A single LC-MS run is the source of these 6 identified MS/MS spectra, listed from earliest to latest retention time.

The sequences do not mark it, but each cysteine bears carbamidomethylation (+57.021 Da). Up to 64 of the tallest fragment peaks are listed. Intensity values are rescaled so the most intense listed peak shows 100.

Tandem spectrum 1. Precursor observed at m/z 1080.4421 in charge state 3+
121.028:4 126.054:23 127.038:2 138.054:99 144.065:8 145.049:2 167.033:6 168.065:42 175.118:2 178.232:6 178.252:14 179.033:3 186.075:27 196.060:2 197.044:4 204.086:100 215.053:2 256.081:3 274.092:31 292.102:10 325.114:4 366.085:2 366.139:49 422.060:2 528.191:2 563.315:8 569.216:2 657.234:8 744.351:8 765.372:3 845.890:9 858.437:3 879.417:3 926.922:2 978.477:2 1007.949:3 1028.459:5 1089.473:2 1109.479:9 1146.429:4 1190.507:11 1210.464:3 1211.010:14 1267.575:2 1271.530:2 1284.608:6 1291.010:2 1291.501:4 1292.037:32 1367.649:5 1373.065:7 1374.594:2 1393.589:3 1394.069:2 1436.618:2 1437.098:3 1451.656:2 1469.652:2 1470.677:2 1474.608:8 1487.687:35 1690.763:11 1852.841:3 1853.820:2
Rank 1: YKN[+1954.7036]NSDISSTR (confidence 90%)
Peak assignments: 138.054 [ox HexNAc fragment], 144.065 [ox HexNAc fragment], 168.065 [ox HexNAc-2H2O], 175.118 [y1], 186.075 [ox HexNAc-H2O], 204.086 [ox HexNAc], 274.092 [ox NeuAc-H2O], 292.102 [ox NeuAc], 366.139 [ox HexHexNAc], 528.191 [ox Hex2HexNAc], 563.315 [y5], 657.234 [ox HexHexNAcNeuAc], 744.351 [Y1++], 765.372 [y7], 845.890 [Y2++], 879.417 [y8], 926.922 [Y3++], 1007.949 [Y4++], 1284.608 [Y0], 1487.687 [Y1], 1690.763 [Y2], 1852.841 [Y3]

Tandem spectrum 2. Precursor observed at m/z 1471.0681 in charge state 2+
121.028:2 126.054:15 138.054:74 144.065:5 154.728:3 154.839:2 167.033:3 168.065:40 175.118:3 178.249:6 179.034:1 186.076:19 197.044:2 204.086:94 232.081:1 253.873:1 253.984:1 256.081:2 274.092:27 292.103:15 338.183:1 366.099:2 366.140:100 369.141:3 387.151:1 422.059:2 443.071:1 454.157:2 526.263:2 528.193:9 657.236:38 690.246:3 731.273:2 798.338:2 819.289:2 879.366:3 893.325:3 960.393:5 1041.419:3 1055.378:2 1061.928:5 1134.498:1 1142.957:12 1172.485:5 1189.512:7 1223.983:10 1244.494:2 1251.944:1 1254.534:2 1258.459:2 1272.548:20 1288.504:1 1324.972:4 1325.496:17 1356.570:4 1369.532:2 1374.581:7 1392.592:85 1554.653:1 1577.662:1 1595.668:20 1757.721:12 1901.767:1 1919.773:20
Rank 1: EEQYN[+1751.6242]STYR (confidence 90%)
Peak assignments: 138.054 [ox HexNAc fragment], 144.065 [ox HexNAc fragment], 168.065 [ox HexNAc-2H2O], 175.118 [y1], 186.076 [ox HexNAc-H2O], 204.086 [ox HexNAc], 274.092 [ox NeuAc-H2O], 292.103 [ox NeuAc], 338.183 [y2], 366.140 [ox HexHexNAc], 369.141 [b3-H2O], 387.151 [b3], 526.263 [y4], 528.193 [ox Hex2HexNAc], 657.236 [ox HexHexNAcNeuAc], 798.338 [Y2++], 879.366 [Y3++], 960.393 [Y4++], 1041.419 [Y5++], 1189.512 [Y0], 1392.592 [Y1], 1595.668 [Y2], 1757.721 [Y3], 1919.773 [Y4]

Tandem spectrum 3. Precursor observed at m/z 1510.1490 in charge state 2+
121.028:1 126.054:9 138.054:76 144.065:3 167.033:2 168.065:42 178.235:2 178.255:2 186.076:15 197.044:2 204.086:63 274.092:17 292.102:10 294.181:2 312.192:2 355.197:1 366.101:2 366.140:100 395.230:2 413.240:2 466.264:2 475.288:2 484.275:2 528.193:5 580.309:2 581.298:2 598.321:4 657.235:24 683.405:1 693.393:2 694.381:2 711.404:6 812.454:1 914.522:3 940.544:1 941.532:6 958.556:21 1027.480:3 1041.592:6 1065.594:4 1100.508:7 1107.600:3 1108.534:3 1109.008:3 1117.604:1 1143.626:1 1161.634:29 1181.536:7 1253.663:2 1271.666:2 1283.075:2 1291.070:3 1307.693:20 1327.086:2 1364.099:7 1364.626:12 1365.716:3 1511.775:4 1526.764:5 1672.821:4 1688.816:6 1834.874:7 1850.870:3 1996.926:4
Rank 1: TPLTAN[+2059.7349]ITK with an M+1 precursor (confidence 90%)
Peak assignments: 138.054 [ox HexNAc fragment], 144.065 [ox HexNAc fragment], 168.065 [ox HexNAc-2H2O], 186.076 [ox HexNAc-H2O], 204.086 [ox HexNAc], 274.092 [ox NeuAc-H2O], 292.102 [ox NeuAc], 294.181 [b3-H2O], 312.192 [b3], 366.140 [ox HexHexNAc], 395.230 [b4-H2O], 413.240 [b4], 466.264 [b5-H2O], 475.288 [y4], 484.275 [b5], 528.193 [ox Hex2HexNAc], 580.309 [b6-H2O], 581.298 [b6-NH3], 598.321 [b6], 657.235 [ox HexHexNAcNeuAc], 683.405 [a7], 693.393 [b7-H2O], 694.381 [b7-NH3], 711.404 [b7], 812.454 [b8], 958.556 [Y0], 1161.634 [Y1], 1307.693 [Y1+Fuc], 1526.764 [Y3], 1688.816 [Y4], 1850.870 [Y5]

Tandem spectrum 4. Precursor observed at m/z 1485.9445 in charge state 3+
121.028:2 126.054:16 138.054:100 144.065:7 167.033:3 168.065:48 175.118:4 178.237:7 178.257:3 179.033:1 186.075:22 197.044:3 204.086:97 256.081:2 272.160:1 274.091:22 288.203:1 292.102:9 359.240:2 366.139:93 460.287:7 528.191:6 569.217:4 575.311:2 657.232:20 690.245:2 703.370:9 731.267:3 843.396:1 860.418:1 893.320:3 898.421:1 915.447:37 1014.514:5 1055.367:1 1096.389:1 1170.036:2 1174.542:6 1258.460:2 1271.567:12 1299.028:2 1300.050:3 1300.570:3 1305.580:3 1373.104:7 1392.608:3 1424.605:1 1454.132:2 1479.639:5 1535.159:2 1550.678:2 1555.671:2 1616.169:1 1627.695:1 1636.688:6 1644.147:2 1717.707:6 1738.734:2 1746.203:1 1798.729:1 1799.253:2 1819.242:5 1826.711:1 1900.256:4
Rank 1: GLTFQQN[+2116.7564]ASSMCVPDQDTAIR (confidence 90%)
Peak assignments: 138.054 [ox HexNAc fragment], 144.065 [ox HexNAc fragment], 168.065 [ox HexNAc-2H2O], 175.118 [y1], 186.075 [ox HexNAc-H2O], 204.086 [ox HexNAc], 272.160 [b3], 274.091 [ox NeuAc-H2O], 288.203 [y2], 292.102 [ox NeuAc], 359.240 [y3], 366.139 [ox HexHexNAc], 460.287 [y4], 528.191 [ox Hex2HexNAc], 575.311 [y5], 657.232 [ox HexHexNAcNeuAc], 703.370 [y6], 843.396 [b8-NH3], 860.418 [b8], 898.421 [y8-NH3], 915.447 [y8], 1014.514 [y9], 1170.036 [Y0++], 1174.542 [y10], 1271.567 [Y1++], 1305.580 [y11], 1373.104 [Y2++], 1392.608 [y12], 1424.605 [b13], 1454.132 [Y3++], 1479.639 [y13], 1535.159 [Y4++], 1550.678 [y14], 1616.169 [Y5++], 1636.688 [b15]

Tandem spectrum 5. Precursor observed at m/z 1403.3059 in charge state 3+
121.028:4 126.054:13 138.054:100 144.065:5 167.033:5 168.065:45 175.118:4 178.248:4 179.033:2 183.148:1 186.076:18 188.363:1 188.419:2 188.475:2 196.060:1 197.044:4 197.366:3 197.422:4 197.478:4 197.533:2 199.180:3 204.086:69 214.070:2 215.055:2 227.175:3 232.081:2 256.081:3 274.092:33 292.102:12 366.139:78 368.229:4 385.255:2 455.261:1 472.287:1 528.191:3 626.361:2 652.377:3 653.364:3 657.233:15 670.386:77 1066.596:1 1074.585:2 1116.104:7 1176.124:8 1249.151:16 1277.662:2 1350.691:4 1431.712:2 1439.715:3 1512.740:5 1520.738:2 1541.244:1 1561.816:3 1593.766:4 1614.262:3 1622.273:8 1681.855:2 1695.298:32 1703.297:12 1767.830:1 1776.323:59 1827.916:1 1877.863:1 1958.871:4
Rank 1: IIVPLNNREN[+2059.7349]ISDPTSPLR (confidence 90%)
Peak assignments: 138.054 [ox HexNAc fragment], 144.065 [ox HexNAc fragment], 168.065 [ox HexNAc-2H2O], 175.118 [y1], 186.076 [ox HexNAc-H2O], 199.180 [a2], 204.086 [ox HexNAc], 227.175 [b2], 274.092 [ox NeuAc-H2O], 292.102 [ox NeuAc], 366.139 [ox HexHexNAc], 368.229 [y3-NH3], 385.255 [y3], 455.261 [y4-NH3], 472.287 [y4], 528.191 [ox Hex2HexNAc], 652.377 [y6-H2O], 653.364 [y6-NH3], 657.233 [ox HexHexNAcNeuAc], 670.386 [y6], 1074.585 [Y0++], 1176.124 [Y1++], 1249.151 [Y1+Fuc++], 1277.662 [Y2++], 1350.691 [Y2+Fuc++], 1439.715 [Y4++], 1520.738 [Y5++]

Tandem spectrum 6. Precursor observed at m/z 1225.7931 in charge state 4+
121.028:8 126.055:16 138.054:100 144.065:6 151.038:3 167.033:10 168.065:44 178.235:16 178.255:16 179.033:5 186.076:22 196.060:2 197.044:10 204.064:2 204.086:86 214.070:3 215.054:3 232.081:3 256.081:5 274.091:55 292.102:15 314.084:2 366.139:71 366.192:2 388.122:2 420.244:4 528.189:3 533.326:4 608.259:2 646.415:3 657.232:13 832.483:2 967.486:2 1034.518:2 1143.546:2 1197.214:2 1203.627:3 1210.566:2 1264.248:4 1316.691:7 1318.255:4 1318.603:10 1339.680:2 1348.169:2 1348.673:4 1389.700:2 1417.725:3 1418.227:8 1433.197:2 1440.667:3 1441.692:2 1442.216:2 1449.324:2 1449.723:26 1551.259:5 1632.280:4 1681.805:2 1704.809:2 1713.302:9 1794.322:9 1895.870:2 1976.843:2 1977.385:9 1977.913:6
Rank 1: M[+15.9949]VSHHN[+2204.7724]LTTGATLINEQWLLTTAK (confidence 90%)
Peak assignments: 138.054 [ox HexNAc fragment], 144.065 [ox HexNAc fragment], 168.065 [ox HexNAc-2H2O], 186.076 [ox HexNAc-H2O], 204.086 [ox HexNAc], 274.091 [ox NeuAc-H2O], 292.102 [ox NeuAc], 366.139 [ox HexHexNAc], 420.244 [y4], 528.189 [ox Hex2HexNAc], 533.326 [y5], 608.259 [b5], 646.415 [y6], 657.232 [ox HexHexNAcNeuAc], 832.483 [y7], 1034.518 [Y2+++], 1203.627 [y10], 1449.723 [Y1++], 1551.259 [Y2++], 1632.280 [Y3++], 1713.302 [Y4++], 1794.322 [Y5++]

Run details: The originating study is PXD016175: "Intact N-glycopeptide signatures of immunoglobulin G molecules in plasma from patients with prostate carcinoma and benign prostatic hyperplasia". Sample species: Homo sapiens. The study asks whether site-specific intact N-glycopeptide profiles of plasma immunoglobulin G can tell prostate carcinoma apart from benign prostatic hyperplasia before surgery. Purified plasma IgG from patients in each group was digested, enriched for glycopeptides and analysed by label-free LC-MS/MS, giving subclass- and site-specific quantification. Sample details: material: blood plasma, purified IgG; clinical group: benign prostatic hyperplasia; extract: HILIC N-glycopeptide enrichment. Enzymatic digestion was performed using trypsin. The fragmentation method was HCD, and the measurements were made on Orbitrap Fusion Lumos.